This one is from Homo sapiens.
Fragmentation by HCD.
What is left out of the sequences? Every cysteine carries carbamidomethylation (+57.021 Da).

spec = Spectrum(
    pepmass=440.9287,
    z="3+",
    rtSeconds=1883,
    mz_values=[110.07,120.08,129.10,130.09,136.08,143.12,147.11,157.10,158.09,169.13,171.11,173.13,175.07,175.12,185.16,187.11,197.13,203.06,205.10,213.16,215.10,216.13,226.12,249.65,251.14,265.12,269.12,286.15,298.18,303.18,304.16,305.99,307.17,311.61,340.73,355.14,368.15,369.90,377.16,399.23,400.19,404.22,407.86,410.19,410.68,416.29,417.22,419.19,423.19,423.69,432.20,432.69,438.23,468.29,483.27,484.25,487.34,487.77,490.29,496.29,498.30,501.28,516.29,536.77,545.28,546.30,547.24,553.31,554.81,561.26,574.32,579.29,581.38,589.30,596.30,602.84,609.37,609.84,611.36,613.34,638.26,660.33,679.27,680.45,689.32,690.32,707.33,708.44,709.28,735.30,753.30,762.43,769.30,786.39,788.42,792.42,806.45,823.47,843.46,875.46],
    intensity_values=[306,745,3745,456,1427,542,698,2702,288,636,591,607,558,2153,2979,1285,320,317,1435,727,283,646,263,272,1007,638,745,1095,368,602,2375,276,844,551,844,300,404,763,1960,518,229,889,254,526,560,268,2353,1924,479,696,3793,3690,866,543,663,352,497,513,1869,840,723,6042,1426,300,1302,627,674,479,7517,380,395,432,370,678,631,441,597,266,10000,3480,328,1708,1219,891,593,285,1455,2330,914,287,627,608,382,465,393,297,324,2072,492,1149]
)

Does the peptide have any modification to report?
The answer is no.

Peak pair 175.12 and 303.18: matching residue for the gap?
It works out to 128.06, which fits glutamine (Q) (residue mass 128.06).

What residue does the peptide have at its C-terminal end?
Residue: arginine (R).

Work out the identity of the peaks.
158.09 → y1-NH3
175.12 → y1
185.16 → a2
213.16 → b2
249.65 → b4 2+
286.15 → y2-NH3
298.18 → b5 2+
303.18 → y2
307.17 → y5 2+
399.23 → int. LER
400.19 → y3-NH3
417.22 → y3
490.29 → y8 2+
496.29 → int. LERP
498.30 → b4
516.29 → y4
546.30 → y9-NH3 2+
554.81 → y9 2+
602.84 → y10-NH3 2+
611.36 → y10 2+
613.34 → y5
680.45 → a6
708.44 → b6
806.45 → y7-NH3
823.47 → y7

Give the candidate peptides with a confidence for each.
VLERPLPVNQR (prob. 99%)

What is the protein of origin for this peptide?
Proteasome subunit beta type-5 (PSMB5, P28074), residues 6 to 16.

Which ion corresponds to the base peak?
m/z 611.36 is assigned as y10 2+, that is, the last 10 residues (LERPLPVNQR), charge 2+.

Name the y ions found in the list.
y1, y2, y3, y4, y5, y7, y8, y9 and y10.